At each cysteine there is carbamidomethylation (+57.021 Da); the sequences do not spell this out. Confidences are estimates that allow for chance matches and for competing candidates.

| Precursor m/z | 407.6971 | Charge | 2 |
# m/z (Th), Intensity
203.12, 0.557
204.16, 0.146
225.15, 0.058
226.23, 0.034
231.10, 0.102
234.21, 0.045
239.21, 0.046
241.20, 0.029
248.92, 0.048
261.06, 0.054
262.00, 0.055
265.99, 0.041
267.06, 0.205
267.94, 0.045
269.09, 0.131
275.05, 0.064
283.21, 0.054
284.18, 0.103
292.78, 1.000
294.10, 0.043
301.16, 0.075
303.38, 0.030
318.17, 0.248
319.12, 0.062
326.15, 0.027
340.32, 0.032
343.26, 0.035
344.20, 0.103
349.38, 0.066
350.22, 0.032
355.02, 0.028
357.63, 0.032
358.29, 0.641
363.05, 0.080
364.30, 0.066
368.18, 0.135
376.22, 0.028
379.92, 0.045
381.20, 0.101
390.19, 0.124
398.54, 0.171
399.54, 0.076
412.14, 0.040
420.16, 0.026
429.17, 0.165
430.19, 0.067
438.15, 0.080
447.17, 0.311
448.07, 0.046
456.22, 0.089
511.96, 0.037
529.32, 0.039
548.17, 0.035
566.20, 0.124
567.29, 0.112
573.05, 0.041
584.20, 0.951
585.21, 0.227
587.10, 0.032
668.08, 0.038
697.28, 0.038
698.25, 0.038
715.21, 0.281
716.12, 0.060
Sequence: VMHENGK
Estimated confidence: very strong, 99%
PTMs: none
Elemental formula: C33H55N11O11S
Precursor mass error: -0.8 ppm
Intensity explained: 65%
Bonds covered: 5 of 6
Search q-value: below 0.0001
Protein: UvrABC system protein B (uvrB, P37954)
Taxon: Bacillus subtilis
Residues whose order the peaks leave open: G6-K7
Marked peaks:
* 203.12 = a2+
* 204.16 = y2+
* 231.10 = b2+
* 292.78 = y5++
* 301.16 = y3-NH3+
* 318.17 = y3+
* 358.29 = y6++
* 368.18 = b3+
* 398.54 = p-H2O++
* 429.17 = y4-H2O+
* 447.17 = y4+
* 448.07 = y4+ 13C
* 584.20 = y5+
* 585.21 = y5+ 13C
* 697.28 = y6-H2O+
* 698.25 = y6-NH3+
* 715.21 = y6+
* 716.12 = y6+ 13C

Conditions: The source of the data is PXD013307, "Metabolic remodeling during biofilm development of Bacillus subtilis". Sample organism: Bacillus subtilis subsp. subtilis NCIB 3610 = ATCC 6051 = DSM 10. Protein cleavage by trypsin. Ion dissociation was performed by HCD. Fragment tolerance: 0.5 m/z.